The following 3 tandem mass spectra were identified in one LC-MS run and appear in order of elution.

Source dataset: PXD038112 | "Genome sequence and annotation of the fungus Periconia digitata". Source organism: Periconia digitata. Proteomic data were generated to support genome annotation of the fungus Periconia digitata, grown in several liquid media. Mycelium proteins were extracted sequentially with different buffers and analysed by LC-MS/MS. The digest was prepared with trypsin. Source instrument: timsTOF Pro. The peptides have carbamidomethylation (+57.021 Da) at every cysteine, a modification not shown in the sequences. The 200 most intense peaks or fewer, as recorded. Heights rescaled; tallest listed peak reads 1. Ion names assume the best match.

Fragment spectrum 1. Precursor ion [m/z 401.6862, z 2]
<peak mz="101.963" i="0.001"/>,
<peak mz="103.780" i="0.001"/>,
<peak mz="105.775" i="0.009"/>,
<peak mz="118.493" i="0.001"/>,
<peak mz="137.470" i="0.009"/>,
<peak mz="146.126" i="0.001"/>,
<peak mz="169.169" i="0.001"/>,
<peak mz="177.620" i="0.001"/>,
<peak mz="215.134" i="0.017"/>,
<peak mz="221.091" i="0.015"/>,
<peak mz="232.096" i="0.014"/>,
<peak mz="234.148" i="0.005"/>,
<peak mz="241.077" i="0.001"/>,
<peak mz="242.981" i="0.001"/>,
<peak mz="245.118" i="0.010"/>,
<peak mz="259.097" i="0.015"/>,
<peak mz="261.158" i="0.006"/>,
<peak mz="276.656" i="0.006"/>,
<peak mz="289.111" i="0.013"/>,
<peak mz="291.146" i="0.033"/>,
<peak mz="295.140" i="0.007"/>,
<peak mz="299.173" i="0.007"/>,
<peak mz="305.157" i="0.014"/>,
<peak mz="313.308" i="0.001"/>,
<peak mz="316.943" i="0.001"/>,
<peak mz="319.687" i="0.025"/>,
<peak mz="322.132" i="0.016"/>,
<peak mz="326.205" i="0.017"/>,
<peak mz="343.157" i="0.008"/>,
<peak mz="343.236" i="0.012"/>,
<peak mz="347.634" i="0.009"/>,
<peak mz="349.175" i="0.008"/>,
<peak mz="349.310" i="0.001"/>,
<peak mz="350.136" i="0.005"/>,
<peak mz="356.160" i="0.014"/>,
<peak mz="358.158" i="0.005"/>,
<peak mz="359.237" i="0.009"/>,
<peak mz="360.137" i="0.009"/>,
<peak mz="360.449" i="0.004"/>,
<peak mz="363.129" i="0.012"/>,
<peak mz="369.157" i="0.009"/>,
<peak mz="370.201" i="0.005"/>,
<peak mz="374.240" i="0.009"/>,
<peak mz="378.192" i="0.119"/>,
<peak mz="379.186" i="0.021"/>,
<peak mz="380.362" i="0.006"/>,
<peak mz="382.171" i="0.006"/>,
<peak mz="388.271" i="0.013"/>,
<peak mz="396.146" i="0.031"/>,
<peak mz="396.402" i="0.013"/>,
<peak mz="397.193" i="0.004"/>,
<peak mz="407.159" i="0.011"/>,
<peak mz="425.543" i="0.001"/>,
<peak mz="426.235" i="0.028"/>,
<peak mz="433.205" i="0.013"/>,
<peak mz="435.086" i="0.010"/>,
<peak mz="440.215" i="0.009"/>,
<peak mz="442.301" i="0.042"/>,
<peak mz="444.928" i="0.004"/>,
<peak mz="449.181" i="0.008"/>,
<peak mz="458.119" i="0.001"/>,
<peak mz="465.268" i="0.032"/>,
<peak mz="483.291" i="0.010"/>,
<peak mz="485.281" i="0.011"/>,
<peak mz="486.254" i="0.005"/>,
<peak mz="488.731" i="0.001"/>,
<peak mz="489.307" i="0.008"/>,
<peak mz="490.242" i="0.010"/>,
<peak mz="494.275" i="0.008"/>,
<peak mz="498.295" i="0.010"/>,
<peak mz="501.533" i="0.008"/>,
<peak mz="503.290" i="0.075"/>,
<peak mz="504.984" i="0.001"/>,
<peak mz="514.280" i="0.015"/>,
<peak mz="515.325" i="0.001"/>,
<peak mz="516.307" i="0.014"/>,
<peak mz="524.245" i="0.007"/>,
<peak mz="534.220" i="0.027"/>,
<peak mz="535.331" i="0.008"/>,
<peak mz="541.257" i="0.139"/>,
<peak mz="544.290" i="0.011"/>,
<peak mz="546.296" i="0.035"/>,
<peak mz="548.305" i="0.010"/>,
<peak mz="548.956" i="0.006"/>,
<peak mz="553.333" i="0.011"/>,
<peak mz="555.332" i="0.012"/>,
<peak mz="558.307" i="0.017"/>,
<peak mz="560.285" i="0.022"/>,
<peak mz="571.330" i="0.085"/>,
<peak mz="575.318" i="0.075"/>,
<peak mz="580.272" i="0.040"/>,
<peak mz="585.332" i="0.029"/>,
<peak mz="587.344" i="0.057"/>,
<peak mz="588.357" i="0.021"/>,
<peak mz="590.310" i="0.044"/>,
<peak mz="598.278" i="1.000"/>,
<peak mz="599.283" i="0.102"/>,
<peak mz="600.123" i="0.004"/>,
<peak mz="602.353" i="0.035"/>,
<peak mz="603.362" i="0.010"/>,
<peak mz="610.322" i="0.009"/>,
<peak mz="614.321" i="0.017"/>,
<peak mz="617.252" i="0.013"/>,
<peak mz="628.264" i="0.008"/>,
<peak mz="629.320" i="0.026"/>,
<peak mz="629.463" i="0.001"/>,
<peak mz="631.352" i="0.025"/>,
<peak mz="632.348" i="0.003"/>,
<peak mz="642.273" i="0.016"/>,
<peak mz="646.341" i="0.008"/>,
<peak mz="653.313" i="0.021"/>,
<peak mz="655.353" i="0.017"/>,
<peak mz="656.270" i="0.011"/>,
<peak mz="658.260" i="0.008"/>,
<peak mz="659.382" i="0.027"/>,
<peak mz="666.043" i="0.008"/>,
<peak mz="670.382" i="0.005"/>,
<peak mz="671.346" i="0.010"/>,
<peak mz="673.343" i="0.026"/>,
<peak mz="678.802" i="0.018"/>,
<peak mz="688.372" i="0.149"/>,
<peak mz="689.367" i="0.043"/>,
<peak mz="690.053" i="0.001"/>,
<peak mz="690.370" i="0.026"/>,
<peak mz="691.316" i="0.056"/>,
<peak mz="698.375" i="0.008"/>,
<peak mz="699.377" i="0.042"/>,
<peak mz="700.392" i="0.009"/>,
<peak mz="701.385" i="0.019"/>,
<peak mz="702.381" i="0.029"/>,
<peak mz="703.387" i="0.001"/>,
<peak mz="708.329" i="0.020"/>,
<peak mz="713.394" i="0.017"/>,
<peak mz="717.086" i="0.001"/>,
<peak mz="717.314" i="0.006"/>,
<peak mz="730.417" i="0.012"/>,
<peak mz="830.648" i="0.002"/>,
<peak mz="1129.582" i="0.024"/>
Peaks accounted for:
y_6+: 598.278
y_5+: 541.257
y_4+: 378.192
y_6+ iso1: 599.283
y_6-H2O+: 580.272
int GY: 221.091
b_7+: 656.270
y_5-NH3+: 524.245
y_2+: 234.148
Candidate sequences:
* GFGYSGSK (very likely)
Elemental formula: C36H51N9O12
Backbone bonds with an ion: 5 of 7
Organism: Periconia digitata

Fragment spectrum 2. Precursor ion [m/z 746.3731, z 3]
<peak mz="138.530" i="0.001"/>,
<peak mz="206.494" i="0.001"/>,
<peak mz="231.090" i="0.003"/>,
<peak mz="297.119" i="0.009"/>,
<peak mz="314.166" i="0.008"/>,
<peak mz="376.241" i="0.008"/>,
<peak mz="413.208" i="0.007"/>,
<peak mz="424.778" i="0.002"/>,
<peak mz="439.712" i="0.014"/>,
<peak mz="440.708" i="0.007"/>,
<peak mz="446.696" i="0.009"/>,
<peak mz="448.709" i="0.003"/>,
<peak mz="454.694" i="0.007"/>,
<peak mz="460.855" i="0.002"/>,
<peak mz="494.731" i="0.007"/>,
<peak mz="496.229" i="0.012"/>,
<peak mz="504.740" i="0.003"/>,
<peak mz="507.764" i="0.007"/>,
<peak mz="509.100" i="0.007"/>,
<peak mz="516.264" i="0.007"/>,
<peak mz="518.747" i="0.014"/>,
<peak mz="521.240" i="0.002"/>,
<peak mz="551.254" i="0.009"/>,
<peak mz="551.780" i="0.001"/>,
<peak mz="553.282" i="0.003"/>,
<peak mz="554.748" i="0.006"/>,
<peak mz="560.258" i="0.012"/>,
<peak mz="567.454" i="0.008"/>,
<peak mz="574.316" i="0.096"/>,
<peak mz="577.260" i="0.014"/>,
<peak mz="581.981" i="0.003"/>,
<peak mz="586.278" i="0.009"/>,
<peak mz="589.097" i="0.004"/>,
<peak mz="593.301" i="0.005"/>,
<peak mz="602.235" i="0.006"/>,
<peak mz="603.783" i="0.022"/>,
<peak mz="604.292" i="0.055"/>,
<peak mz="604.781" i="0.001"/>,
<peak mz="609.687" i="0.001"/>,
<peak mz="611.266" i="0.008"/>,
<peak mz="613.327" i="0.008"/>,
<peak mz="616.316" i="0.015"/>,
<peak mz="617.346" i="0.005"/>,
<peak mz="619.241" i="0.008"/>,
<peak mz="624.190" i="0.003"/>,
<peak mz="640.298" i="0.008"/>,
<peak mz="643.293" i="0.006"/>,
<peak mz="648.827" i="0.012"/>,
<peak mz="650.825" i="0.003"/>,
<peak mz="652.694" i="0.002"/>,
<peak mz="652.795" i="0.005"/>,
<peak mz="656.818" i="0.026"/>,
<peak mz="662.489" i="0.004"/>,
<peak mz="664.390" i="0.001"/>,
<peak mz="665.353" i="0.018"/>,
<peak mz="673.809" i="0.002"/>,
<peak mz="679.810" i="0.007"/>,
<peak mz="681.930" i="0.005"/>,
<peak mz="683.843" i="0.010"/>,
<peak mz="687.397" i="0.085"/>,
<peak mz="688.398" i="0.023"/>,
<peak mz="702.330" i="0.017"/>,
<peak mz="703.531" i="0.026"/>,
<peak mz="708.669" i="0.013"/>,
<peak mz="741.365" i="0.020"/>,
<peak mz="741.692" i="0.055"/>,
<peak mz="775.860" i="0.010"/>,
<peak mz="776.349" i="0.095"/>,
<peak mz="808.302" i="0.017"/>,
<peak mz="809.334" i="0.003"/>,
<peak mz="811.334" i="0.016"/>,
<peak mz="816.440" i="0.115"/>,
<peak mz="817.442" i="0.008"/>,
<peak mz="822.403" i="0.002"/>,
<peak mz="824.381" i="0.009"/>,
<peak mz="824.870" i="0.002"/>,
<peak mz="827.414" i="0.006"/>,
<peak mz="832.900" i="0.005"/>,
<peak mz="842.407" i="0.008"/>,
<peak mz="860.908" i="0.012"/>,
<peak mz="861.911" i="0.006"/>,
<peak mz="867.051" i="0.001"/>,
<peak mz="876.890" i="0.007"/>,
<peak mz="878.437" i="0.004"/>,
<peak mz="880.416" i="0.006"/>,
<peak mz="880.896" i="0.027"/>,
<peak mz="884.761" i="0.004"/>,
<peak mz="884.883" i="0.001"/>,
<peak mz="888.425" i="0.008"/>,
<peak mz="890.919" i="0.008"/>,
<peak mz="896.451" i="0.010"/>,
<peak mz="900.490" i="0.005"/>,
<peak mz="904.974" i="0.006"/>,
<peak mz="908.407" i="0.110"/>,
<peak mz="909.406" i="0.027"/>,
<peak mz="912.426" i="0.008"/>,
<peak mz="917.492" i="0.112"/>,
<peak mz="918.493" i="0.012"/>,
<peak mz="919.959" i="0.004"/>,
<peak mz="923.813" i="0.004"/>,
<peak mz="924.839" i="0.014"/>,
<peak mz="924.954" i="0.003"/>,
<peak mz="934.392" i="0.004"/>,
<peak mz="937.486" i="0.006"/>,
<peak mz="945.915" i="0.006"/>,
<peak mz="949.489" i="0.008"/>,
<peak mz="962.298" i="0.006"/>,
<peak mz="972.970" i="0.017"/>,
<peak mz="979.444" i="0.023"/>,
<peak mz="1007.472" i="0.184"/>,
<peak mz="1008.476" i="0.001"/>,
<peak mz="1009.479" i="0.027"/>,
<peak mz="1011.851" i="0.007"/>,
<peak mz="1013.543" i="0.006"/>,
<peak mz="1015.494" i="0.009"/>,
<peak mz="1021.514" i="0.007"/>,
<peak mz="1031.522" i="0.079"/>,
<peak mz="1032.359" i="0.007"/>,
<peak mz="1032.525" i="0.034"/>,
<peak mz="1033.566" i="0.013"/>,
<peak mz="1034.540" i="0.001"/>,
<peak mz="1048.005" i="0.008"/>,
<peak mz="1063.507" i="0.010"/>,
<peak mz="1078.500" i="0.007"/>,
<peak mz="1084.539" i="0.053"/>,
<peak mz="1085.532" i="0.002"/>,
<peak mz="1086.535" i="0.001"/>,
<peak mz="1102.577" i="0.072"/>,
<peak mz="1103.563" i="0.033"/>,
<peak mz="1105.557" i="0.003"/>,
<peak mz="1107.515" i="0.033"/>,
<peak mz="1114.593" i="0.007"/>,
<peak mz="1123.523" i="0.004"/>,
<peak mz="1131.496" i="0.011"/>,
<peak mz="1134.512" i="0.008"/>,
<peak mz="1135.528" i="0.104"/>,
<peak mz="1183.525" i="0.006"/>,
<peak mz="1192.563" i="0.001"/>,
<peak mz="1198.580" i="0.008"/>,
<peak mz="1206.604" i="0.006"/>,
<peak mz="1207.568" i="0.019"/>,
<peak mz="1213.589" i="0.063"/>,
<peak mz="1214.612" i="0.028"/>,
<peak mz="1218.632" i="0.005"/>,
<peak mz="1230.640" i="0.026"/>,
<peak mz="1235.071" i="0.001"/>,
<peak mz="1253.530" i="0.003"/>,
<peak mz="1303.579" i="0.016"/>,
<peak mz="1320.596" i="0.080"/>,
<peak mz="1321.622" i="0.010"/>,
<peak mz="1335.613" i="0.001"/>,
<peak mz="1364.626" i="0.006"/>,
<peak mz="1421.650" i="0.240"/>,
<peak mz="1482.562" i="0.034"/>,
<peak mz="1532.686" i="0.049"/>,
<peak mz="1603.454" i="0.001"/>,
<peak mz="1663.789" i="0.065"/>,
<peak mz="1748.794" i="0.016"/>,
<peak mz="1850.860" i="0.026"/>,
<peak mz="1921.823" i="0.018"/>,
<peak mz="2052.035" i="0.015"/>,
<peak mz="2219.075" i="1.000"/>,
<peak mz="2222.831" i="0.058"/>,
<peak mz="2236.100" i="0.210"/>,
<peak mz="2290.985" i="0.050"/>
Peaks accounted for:
b_13+: 1421.650
b_9+: 1007.472
y_8+: 816.440
y_9+: 917.492
b_8+: 908.407
b_10+: 1135.528
y_6+: 574.316
y_7+: 687.397
b_12+: 1320.596
y_10+: 1031.522
y_11+: 1102.577
b_15+: 1663.789
y_12-NH3+: 1213.589
y_11-H2O+: 1084.539
b_14-H2O+: 1532.686
y_10+ iso1: 1032.525
b_17-NH3++: 880.896
b_8+ iso1: 909.406
y_12+: 1230.640
y_7+ iso1: 688.398
b_11++: 603.783
y_13++: 665.353
b_13-H2O++: 702.330
b_19-NH3++: 972.970
b_12-NH3+: 1303.579
b_16++: 860.908
y_9+ iso1: 918.493
y_17-NH3++: 896.451
b_14++: 775.860
y_8+ iso1: 817.442
y_10++: 516.264
y_10-NH3++: 507.764
y_16-H2O++: 827.414
b_17-H2O++: 880.416
b_7+: 809.334
y_11++: 551.780
b_9+ iso1: 1008.476
Candidate sequences:
* GEEIHENVVQANTEIGGAIEK (very likely)
Elemental formula: C94H153N27O36
Backbone bonds with an ion: 10 of 20
Organism: Periconia digitata

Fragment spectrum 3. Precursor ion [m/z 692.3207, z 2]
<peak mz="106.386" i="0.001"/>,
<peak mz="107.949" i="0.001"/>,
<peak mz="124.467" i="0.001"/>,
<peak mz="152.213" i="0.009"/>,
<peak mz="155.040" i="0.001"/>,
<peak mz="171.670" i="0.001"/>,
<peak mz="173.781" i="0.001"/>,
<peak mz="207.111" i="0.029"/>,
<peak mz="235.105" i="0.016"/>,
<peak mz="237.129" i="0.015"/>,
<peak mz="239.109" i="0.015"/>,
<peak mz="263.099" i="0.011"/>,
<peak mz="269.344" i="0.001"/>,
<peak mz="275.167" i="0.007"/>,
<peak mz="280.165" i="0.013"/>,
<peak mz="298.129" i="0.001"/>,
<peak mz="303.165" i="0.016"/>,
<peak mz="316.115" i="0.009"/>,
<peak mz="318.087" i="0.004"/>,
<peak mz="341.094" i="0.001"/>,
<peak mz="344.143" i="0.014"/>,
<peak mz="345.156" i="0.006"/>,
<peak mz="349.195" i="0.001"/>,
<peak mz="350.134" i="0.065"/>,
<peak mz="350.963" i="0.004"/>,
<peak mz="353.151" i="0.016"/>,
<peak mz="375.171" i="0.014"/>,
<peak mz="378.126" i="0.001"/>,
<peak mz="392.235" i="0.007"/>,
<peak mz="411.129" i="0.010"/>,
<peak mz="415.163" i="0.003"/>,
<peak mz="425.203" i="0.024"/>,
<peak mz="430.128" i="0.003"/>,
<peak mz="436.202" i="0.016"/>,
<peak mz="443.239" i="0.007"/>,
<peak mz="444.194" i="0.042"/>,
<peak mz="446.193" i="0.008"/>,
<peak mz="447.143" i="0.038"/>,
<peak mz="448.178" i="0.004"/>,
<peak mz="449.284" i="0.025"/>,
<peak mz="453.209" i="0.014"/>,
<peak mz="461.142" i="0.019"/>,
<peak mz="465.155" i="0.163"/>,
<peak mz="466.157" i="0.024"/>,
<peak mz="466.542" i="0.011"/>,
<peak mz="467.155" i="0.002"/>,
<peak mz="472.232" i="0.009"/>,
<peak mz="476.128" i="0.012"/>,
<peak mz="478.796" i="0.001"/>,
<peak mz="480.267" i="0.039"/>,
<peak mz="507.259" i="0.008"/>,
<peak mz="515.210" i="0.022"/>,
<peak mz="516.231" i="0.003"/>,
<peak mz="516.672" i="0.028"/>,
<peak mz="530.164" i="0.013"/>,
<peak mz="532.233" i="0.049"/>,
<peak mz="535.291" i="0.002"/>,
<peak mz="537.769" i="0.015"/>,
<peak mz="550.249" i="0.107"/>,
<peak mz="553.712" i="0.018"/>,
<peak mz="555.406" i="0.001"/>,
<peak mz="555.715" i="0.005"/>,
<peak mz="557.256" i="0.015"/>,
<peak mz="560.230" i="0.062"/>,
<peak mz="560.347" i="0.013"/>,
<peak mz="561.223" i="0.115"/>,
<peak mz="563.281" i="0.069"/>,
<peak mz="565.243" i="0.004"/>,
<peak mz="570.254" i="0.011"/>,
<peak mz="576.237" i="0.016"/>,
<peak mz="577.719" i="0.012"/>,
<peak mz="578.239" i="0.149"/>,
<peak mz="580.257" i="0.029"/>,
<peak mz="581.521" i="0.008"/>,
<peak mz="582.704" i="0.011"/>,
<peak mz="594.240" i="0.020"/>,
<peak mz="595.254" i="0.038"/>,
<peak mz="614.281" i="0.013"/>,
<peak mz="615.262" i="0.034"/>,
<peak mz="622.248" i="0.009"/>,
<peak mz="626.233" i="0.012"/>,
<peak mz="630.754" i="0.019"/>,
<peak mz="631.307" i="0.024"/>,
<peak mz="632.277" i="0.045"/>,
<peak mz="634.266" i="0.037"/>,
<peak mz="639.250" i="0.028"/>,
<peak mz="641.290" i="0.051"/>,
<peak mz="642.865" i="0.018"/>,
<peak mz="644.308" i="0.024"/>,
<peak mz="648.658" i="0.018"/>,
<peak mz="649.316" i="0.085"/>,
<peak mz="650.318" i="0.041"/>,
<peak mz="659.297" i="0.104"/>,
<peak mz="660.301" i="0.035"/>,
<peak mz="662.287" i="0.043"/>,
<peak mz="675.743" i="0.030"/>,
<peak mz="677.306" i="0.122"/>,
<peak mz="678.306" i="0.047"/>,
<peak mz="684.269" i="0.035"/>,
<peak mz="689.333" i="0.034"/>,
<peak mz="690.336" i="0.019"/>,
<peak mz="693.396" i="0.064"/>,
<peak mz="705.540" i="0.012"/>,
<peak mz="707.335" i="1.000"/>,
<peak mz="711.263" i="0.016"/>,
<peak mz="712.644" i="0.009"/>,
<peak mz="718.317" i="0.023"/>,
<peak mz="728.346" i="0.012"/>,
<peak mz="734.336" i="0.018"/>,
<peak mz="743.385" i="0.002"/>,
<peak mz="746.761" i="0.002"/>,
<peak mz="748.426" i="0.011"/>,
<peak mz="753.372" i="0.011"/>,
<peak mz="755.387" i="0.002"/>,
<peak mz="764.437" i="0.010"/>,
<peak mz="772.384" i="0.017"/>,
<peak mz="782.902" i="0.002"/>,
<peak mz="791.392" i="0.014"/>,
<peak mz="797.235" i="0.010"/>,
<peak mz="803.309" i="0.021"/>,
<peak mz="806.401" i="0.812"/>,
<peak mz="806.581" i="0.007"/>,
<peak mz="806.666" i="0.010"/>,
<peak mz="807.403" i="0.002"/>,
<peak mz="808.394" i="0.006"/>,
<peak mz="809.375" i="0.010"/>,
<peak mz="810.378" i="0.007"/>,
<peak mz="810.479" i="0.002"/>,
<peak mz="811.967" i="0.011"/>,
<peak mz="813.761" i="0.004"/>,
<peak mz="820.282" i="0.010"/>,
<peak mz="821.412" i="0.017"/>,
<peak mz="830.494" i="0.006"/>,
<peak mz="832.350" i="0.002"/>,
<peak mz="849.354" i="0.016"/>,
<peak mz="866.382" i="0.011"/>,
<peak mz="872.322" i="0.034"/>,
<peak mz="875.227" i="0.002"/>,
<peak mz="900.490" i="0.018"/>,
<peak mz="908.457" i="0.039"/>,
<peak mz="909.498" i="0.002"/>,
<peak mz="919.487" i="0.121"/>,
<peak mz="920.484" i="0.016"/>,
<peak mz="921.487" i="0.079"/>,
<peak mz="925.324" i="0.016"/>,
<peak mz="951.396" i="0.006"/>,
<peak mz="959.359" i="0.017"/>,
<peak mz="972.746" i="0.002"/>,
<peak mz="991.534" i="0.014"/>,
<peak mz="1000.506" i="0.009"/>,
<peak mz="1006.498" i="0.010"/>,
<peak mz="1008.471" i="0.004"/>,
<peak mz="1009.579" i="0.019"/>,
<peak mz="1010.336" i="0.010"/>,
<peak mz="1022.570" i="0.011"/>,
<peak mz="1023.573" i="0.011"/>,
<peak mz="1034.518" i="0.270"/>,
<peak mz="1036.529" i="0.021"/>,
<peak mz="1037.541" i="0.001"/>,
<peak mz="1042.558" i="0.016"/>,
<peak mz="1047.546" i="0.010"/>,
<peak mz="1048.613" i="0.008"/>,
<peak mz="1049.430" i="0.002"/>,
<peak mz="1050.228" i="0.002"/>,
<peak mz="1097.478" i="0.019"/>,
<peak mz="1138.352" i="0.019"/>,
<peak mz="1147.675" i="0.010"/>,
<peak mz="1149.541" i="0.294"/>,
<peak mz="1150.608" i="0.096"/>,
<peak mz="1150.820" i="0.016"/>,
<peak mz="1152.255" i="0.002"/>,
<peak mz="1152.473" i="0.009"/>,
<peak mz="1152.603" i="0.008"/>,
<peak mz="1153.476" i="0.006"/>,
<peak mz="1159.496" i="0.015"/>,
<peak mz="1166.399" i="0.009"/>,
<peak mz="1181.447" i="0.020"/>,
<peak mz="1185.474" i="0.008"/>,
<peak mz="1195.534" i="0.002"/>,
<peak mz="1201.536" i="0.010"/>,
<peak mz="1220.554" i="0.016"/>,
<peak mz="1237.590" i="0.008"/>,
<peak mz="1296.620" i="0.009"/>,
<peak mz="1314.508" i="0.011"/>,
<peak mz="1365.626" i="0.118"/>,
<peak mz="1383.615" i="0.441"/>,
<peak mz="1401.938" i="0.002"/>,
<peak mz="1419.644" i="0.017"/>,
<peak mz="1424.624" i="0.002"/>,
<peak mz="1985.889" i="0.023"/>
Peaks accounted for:
y_7+: 707.335
y_8+: 806.401
y_11+: 1149.541
y_10+: 1034.518
b_4+: 465.155
b_5+: 578.239
b_6+: 677.306
y_9+: 919.487
a_5+: 550.249
b_6-H2O+: 659.297
a_6+: 649.316
y_5+: 563.281
b_3+: 350.134
b_5-H2O+: 560.230
b_6+ iso1: 678.306
a_6+ iso1: 650.318
b_4-H2O+: 447.143
b_6-H2O+ iso1: 660.301
y_7-H2O+: 689.333
a_2+: 207.111
b_4+ iso1: 466.157
y_7-H2O+ iso1: 690.336
b_7+: 734.336
b_2+: 235.105
y_9+ iso1: 920.484
int DDL: 344.143
int FD: 263.099
y_12+: 1296.620
y_8+ iso1: 807.403
int FDD: 378.126
Candidate sequences:
* SFDDLVGSDGMLK (near certain)
Elemental formula: C59H94N14O22S
Backbone bonds with an ion: 8 of 12
Organism: Periconia digitata